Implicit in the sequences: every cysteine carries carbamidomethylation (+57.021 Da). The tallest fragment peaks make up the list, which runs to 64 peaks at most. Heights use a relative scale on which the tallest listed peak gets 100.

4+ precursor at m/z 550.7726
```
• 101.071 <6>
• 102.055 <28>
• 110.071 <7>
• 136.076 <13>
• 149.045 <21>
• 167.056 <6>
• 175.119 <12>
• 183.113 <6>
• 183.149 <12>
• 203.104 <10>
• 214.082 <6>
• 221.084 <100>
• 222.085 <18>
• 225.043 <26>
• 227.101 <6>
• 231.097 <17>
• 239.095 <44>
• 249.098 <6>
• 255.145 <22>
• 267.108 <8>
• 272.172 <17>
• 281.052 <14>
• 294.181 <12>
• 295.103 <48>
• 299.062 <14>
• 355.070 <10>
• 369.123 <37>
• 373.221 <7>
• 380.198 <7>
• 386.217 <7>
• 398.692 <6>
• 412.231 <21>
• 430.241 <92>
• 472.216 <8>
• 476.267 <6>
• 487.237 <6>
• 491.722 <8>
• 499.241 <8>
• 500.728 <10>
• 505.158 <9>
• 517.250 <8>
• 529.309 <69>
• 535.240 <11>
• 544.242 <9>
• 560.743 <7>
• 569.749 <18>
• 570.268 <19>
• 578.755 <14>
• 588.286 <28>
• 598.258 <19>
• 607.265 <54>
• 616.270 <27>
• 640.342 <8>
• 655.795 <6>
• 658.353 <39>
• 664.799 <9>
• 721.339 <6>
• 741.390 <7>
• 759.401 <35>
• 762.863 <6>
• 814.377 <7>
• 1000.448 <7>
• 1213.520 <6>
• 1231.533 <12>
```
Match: EHLHAPEEGSSGPLTEVGTPR
Assignment confidence: 0.99
Modifications: none | Precursor mass error: +2.6 ppm | Intensity explained: 58% | Bonds covered: 17 of 20 | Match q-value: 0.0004 | Protein match: DNA replication licensing factor MCM3 (MCM3, P24279) | Residues: 850-870 | Protein's organism: Saccharomyces cerevisiae | Measured neutral mass: 2199.061 Da
Fragment annotation:
m/z 175.119: y1
m/z 272.172: y2
m/z 373.221: y3
m/z 430.241: y4
m/z 529.309: y5
m/z 658.353: y6
m/z 759.401: y7
m/z 267.108: b2
m/z 380.198: b3
m/z 517.250: b4
m/z 588.286: b5
m/z 814.377: b7
m/z 472.216: b8^2
m/z 1000.448: b9
m/z 500.728: b9^2
m/z 544.242: b10^2
m/z 1231.533: b12
m/z 616.270: b12^2
m/z 664.799: b13^2
m/z 721.339: b14^2
m/z 255.145: y2-NH3
m/z 412.231: y4-H2O
m/z 640.342: y6-H2O
m/z 741.390: y7-H2O
m/z 476.267: y9-H2O^2
m/z 249.098: b2-H2O
m/z 499.241: b4-H2O
m/z 398.692: b7-H2O^2
m/z 491.722: b9-H2O^2
m/z 535.240: b10-H2O^2
m/z 578.755: b11-H2O^2
m/z 1213.520: b12-H2O
m/z 607.265: b12-H2O^2
m/z 655.795: b13-H2O^2
m/z 762.863: b15-H2O^2
m/z 102.055: a1
m/z 203.104: TE-CO internal
m/z 227.101: PE internal
m/z 231.097: TE internal
m/z 110.071: imm(H)

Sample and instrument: The sample was obtained from Saccharomyces cerevisiae. Conditions of this sample: strain: W303 background; material: cell extract immunoprecipitate; time: mid S-phase; extract: IgG immunoprecipitation, gel lane cut into 40 slices. Digest: trypsin. What were the spectra measured on? Orbitrap Exploris 480.